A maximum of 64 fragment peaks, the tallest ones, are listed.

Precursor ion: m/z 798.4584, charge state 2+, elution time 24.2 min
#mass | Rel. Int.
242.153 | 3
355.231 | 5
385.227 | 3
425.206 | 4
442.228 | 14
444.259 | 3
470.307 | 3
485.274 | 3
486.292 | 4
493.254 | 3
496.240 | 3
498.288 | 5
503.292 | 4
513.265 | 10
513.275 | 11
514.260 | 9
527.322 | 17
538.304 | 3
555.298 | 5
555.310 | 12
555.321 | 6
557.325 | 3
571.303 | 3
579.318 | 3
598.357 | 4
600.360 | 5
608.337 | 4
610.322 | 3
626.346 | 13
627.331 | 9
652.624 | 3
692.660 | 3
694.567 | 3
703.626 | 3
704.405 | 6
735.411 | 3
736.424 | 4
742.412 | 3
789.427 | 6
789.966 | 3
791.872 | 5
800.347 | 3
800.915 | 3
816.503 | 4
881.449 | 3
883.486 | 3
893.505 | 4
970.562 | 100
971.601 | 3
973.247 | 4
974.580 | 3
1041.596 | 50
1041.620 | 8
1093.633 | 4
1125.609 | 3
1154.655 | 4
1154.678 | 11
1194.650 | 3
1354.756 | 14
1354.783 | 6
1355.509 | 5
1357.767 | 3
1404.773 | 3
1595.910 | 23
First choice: LQAEIAPGLTVTGGLR (very high, 99%)
Theoretical neutral mass: 1594.9043 Da
Precursor mass error: -1.3 ppm
Cleavages seen: 8 of 15
From protein: TonB-dependent receptor (B7Z12_04995, A0A258DB16)
Residues: 380-395
Neutral mass: 1594.902 Da
Specificity: one end was not made by the enzyme
Ion assignments: 503.292 y5, 816.503 y8, 970.562 y10, 1041.596 y11, 1154.678 y12, 1354.756 y14, 242.153 b2, 442.228 b4, 555.310 b5, 626.346 b6, 893.505 b9, 1093.633 b11, 1194.650 b12, 485.274 y5-H2O, 425.206 b4-NH3, 608.337 b6-H2O, 1404.773 b15-NH3, 598.357 a6, 1595.910 precursor

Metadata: Taxonomy: Caulobacter vibrioides. Sample details: material: whole cells (total protein fraction). For digestion, trypsin was used. Recorded on timsTOF Pro.